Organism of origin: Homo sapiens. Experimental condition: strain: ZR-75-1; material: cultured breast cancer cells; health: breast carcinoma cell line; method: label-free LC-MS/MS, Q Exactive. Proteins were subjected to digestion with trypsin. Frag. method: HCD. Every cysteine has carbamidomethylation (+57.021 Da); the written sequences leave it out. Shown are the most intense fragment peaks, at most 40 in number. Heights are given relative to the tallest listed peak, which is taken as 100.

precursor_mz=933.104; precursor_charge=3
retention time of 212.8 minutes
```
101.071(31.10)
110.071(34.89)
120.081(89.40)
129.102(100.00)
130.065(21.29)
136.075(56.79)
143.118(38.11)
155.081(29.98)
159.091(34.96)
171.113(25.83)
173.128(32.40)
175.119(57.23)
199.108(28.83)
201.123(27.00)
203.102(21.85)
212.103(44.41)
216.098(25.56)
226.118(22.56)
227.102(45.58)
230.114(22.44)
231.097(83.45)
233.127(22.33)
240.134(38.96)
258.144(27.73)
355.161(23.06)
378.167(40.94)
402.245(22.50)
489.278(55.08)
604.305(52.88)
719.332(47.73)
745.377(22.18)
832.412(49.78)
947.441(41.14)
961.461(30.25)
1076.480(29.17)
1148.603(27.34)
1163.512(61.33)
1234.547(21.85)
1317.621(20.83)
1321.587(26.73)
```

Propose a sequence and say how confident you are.
QTVSQWLQTLSGM[+15.9949]SASDELDDSQVR
Estimated probability: 99%

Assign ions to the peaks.
101.071 (a1), 159.091 (immonium W), 175.119 (y1), 212.103 (b2-H2O), 230.114 (b2), 240.134 (int LSG-H2O), 258.144 (int LSG), 402.245 (y3), 489.278 (y4), 604.305 (y5), 719.332 (y6), 832.412 (y7), 961.461 (y8), 1076.480 (y9), 1163.512 (y10), 1234.547 (y11), 1321.587 (y12)

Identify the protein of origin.
Vacuolar protein sorting-associated protein 28 homolog (VPS28, Q9UK41), residues 178 to 202.